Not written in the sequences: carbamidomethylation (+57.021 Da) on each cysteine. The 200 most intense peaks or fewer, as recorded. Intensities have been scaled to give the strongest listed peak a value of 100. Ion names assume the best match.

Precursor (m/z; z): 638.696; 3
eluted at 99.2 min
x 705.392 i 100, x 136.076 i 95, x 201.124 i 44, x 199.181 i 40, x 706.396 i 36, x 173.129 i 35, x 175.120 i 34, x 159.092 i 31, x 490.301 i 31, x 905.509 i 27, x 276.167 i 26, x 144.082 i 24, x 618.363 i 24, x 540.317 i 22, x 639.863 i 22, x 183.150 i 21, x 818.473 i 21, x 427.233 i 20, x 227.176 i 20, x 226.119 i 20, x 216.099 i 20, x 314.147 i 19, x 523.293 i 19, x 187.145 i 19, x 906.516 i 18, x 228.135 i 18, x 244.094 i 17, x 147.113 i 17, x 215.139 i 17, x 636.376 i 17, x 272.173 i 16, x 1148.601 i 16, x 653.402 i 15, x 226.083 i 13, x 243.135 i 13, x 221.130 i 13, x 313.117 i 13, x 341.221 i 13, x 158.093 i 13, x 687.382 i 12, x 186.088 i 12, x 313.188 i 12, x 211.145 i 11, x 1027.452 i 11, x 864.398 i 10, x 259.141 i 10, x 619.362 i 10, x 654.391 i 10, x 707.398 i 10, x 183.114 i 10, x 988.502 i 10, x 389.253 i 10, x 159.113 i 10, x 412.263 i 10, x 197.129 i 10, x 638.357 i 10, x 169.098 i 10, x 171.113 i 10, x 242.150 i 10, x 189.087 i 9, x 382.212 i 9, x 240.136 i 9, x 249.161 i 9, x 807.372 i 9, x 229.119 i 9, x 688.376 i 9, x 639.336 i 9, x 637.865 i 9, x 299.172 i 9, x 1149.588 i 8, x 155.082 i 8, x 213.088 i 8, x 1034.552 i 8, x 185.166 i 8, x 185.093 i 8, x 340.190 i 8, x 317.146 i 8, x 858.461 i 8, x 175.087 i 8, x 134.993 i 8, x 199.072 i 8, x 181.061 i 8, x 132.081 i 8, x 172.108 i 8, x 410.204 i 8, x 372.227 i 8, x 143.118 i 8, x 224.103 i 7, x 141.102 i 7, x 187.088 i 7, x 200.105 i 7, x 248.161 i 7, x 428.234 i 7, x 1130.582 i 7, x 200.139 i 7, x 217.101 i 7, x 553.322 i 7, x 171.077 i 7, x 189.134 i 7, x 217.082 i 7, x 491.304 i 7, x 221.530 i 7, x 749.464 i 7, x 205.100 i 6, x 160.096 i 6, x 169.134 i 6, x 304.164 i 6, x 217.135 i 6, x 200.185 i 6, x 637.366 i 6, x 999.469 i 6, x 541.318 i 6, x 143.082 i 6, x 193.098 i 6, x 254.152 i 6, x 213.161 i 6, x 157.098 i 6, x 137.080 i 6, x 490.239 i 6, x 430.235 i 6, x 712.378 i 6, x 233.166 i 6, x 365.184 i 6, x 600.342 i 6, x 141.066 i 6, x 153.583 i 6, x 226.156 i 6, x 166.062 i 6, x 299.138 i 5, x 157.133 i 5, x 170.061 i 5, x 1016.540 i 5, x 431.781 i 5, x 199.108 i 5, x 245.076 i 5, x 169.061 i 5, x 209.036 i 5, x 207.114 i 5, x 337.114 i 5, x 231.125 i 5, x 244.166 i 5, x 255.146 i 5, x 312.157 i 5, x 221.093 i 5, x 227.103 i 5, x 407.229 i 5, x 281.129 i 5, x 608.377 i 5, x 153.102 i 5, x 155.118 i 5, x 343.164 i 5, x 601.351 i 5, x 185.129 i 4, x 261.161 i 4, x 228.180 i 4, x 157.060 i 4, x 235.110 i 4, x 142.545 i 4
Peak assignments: y1 +R(me) at 189.134 | y2 +S at 276.167 | y3 +L at 389.253 | y4 +T at 490.301 | y5 +Q at 618.363 | y6 +S at 705.392 | y7 +I at 818.473 | y8 +S at 905.509 | y9 +E at 1034.552 | y10 +N at 1148.601 | b2 +IL at 227.176 | b3 +N at 341.221 | b4 +A at 412.263 | b5 +Q at 540.317 | b6 +L at 653.402 | y1-NH3 at 172.108 | y2-NH3 at 259.141 | y3-NH3 at 372.227 | y5-H2O at 600.342 | y6-H2O at 687.382 | y9-H2O at 1016.540 | y10-H2O at 1130.582 | b5-NH3 at 523.293 | b6-NH3 at 636.376 | b7-NH3 at 749.464 | a2 at 199.181 | internal SQT-H2O at 299.138 | internal LNA at 299.172 | internal AQL at 313.188 | internal NAQ at 314.147 | internal SQT at 317.146 | internal LNAQ at 427.233 | internal ISQT at 430.235 | a2 isotope at 200.185 | b2 isotope at 228.180 | internal LNAQ isotope at 428.234 | y4 isotope at 491.304 | b5 isotope at 541.318 | y5 isotope at 619.362 | y6 isotope at 706.396 | y6 2nd isotope at 707.398 | y8 isotope at 906.516
Peptide candidates:
1. ILNAQLINESISQTLSR(me) 85%
Modified residues: methylation on R17; Molecular formula: C82H144N24O28; Theoretical neutral mass: 1913.0582 Da; Intensity explained: 36%; Bond coverage: 15 of 16; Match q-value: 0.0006; Observed mass: 1913.066 Da

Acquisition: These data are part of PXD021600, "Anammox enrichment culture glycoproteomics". Species in the dataset: Candidatus Kuenenia stuttgartensis and Candidatus Brocadia sapporoensis. The sample: material: enrichment culture biomass. Peptides were generated by digestion with trypsin. Mass spectrometer Q Exactive, fragmentation HCD.